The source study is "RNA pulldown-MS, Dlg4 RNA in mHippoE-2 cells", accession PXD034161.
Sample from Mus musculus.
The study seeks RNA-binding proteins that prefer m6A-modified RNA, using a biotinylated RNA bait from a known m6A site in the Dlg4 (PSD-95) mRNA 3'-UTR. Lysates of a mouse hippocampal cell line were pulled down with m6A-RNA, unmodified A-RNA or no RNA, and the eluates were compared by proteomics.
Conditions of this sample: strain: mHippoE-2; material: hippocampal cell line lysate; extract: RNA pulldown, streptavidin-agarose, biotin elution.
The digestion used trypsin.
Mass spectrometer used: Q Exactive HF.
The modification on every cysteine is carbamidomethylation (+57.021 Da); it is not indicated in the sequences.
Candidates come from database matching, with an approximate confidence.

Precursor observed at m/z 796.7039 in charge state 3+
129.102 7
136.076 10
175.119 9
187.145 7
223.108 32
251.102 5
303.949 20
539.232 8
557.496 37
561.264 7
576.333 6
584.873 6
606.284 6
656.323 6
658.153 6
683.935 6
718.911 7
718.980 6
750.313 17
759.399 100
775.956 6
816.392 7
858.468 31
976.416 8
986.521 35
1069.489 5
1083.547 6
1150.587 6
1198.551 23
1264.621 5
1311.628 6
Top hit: unidentified
Observed mass: 2387.090 Da